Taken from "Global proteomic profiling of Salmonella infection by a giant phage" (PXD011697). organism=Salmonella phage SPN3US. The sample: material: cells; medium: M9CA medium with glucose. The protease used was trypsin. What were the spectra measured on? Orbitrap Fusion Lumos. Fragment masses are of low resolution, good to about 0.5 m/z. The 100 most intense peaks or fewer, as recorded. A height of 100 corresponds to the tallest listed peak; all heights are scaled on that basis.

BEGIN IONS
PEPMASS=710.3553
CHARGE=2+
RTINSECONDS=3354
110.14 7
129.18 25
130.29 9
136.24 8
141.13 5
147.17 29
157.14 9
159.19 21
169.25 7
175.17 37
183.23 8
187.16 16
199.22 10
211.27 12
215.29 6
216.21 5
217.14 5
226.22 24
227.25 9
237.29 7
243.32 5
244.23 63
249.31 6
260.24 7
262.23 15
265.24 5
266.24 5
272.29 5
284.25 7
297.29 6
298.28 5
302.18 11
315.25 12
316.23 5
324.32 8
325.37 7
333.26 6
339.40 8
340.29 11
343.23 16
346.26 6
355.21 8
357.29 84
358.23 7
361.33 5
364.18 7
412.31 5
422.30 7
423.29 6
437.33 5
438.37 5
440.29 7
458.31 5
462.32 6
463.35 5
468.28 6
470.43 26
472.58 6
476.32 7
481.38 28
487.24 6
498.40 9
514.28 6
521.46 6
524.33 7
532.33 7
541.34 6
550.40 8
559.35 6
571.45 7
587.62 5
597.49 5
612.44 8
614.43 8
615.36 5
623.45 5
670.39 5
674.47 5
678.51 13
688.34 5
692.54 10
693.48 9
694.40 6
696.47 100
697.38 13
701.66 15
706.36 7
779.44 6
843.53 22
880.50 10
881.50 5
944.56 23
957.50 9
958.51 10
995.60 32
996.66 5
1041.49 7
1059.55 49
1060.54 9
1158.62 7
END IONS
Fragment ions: 260.24 (y2); 357.29 (y3); 470.43 (y4); 696.47 (y6); 843.53 (y7); 422.30 (y7++); 944.56 (y8); 1059.55 (y9); 1158.62 (y10); 175.17 (b2); 262.23 (b3); 361.33 (b4); 476.32 (b5); 129.18 (y1-H2O); 243.32 (y2-NH3); 340.29 (y3-NH3); 678.51 (y6-H2O); 1041.49 (y9-H2O); 157.14 (b2-H2O); 244.23 (b3-H2O); 343.23 (b4-H2O); 458.31 (b5-H2O); 559.35 (b6-H2O); 706.36 (b7-H2O); 333.26 (a4); 147.17 (y1 or a2); 701.66 (prec-H2O++); 358.23 (y3 isotope); 697.38 (y6 isotope); 1060.54 (y9 isotope)
Potential peptides:
- SSSVDTM[+15.9949]PELPLK - 99%
Elemental formula: C60H102N14O23S
Calculated monoisotopic mass: 1418.6963 Da
Error: -0.2 ppm
Explained intensity: 53%
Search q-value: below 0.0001
Measured neutral mass: 1418.696 Da
Stretches of unproven order: P8-E9, L12-K13